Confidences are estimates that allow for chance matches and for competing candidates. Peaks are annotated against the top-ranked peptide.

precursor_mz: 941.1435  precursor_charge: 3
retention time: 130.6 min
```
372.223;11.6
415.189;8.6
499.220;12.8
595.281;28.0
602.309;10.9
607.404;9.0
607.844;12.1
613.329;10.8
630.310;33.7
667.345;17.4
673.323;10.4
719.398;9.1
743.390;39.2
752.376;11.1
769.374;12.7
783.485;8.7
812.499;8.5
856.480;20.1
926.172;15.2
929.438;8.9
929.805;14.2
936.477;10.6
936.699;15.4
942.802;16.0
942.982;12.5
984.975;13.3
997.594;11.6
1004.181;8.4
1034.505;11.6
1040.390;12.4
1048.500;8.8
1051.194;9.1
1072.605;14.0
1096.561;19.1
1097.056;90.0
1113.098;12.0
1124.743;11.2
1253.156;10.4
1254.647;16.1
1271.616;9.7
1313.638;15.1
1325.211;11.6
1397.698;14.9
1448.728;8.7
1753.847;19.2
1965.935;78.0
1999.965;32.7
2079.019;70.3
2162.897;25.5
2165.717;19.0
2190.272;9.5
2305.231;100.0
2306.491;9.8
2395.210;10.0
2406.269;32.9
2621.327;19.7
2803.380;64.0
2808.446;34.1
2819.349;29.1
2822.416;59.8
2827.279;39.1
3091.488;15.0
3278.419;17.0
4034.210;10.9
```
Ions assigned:
- 372.223: y3
- 997.594: y9
- 1965.935: y17
- 2079.019: y18
- 1096.561: y19++
- 2305.231: y20
- 2406.269: y21
- 630.310: b7
- 743.390: b8
- 856.480: b9
- 499.220: b6-H2O
- 602.309: a7
Best candidate: GAADTTIILSDEDFM[Oxidation]EVVLGKLDPQK 0.90
PTMs: oxidation on M15 | Monoisotopic mass: 2820.4103 Da | Share of listed intensity explained: 32% | From protein: Peroxisomal multifunctional enzyme type 2 (HSD17B4, P51659) | Organism: Homo sapiens | Precursor neutral mass: 2820.409 Da

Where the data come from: The sample originates from Homo sapiens. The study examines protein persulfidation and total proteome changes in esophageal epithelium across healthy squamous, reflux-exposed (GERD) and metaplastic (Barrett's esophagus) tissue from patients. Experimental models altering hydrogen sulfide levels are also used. The sample: material: esophageal biopsy. Proteolysis was carried out with trypsin. The data come from timsTOF Pro 2.